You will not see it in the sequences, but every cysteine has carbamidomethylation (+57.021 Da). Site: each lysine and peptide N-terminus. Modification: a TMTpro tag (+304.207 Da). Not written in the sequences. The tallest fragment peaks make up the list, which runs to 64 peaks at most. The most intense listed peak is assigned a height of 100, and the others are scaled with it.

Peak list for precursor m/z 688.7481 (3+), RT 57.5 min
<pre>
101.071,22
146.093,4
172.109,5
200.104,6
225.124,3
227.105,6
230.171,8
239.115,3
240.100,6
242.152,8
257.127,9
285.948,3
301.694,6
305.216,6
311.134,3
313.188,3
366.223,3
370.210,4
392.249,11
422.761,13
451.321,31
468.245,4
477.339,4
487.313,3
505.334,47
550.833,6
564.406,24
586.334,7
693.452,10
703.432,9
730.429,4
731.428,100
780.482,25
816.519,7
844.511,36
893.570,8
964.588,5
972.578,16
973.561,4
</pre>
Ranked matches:
#1 SLPELQQALSELK | 0.99
PTMs: only the fixed ones; Precursor error: +4.9 ppm; Matched intensity: 83%; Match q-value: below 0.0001; Protein: NAD(+) hydrolase SARM1 (Sarm1, Q6PDS3); Protein positions: 68-80; Protein's organism: Mus musculus; Residues the ladder does not order: P3-E4, Q7-A8
Assigned peaks: immonium Q 101.071, int. QA-CO 172.109, int. QA 200.104, int. PE 227.105, int. LQ 242.152, int. QQ 257.127, tag ion 305.216, int. QAL 313.188, int. LQQ 370.210, b1+ 392.249, y1+ 451.321, int. PELQ 468.245, a2+ 477.339, b2+ 505.334, y2+ 564.406, y3+ 693.452, a4+ 703.432, b4+ 731.428, y4+ 780.482, a5+ 816.519, b5+ 844.511, y5+ 893.570, b6+ 972.578

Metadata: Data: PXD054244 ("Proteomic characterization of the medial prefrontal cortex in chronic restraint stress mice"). Origin (species): Mus musculus. Cleavage enzyme: trypsin. Which instrument? Orbitrap Fusion Lumos.